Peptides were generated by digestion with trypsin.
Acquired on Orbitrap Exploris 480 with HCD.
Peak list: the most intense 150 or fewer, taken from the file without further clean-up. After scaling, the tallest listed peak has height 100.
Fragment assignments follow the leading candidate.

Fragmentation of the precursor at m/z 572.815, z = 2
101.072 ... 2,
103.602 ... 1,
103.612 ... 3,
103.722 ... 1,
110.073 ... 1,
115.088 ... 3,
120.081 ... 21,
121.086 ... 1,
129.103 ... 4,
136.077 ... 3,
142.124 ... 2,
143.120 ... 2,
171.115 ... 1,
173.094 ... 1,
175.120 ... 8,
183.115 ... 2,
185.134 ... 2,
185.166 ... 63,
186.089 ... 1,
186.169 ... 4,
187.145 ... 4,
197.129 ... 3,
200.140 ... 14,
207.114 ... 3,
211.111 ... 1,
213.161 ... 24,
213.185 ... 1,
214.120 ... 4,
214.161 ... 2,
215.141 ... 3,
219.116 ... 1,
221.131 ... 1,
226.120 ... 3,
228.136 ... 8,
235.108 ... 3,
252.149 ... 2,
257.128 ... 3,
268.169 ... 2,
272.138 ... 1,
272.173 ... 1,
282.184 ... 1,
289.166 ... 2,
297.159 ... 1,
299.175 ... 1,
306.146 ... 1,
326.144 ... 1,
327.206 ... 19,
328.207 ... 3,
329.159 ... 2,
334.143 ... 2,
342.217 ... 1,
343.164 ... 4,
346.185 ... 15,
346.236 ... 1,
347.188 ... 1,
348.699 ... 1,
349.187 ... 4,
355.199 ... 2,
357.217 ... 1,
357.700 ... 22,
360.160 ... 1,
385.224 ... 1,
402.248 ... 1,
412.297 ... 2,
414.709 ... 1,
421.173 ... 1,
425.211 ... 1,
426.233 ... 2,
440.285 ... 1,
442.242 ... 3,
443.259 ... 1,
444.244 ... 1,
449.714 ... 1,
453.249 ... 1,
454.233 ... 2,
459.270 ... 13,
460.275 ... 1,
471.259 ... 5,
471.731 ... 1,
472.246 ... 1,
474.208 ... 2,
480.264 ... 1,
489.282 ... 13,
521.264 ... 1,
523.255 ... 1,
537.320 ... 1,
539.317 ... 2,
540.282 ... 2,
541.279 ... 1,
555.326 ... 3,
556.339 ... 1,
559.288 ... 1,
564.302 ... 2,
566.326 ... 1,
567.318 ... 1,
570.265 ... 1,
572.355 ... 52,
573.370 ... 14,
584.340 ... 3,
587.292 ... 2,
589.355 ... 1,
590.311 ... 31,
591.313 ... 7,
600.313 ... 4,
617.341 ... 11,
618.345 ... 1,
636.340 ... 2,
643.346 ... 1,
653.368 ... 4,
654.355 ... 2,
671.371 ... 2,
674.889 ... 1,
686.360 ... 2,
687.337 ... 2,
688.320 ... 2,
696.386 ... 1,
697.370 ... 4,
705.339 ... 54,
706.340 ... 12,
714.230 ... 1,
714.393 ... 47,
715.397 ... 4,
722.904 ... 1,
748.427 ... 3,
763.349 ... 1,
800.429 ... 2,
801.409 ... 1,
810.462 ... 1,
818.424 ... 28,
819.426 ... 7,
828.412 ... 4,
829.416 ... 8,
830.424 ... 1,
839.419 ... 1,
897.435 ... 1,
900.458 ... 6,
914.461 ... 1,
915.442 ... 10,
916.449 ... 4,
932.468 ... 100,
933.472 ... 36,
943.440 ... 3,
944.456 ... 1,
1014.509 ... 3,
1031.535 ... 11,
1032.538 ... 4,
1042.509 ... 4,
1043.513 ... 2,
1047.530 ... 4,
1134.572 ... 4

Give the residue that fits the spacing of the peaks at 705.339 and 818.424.
gap=113.085; residue=leucine or isoleucine (L/I); residue mass=113.084

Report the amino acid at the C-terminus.
Arginine (R)

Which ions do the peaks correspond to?
175.120 = y(1) | 289.166 = y(2) | 346.185 = y(3) | 459.270 = y(4) | 590.311 = y(5) | 705.339 = y(6) | 818.424 = y(7) | 932.468 = y(8) | 1031.535 = y(9) | 213.161 = b(2) | 327.206 = b(3) | 440.285 = b(4) | 686.360 = b(6) | 272.138 = y(2)-17 | 329.159 = y(3)-17 | 442.242 = y(4)-17 | 914.461 = y(8)-18 | 915.442 = y(8)-17 | 1014.509 = y(9)-17 | 185.166 = a(2) | 412.297 = a(4) | 564.302 = parent-17(2+) | 143.120 = internal IG-28 | 171.115 = internal IG | 200.140 = internal NL-28 | 214.120 = internal VN | 228.136 = internal NL | 343.164 = internal NLD | 360.160 = internal LDM | 474.208 = internal NLDM | 186.169 = a(2) isotope | 328.207 = b(3) isotope | 347.188 = y(3) isotope | 460.275 = y(4) isotope | 591.313 = y(5) isotope | 706.340 = y(6) isotope | 819.426 = y(7) isotope | 916.449 = y(8)-17 isotope | 933.472 = y(8) isotope | 1032.538 = y(9) isotope

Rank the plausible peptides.
  LVNLDMIGNR 99%
Another precursor seems to contribute: LTAANISFADPQSNIR (3+, m/z 573.30): 215.141 = b(2) | 357.217 = b(4) | 402.248 = y(3) | 471.259 = b(5) | 489.282 = y(4) | 584.340 = b(6) | 617.341 = y(5) | 714.393 = y(6) | 829.416 = y(7) | 900.458 = y(8) | 1047.530 = y(9)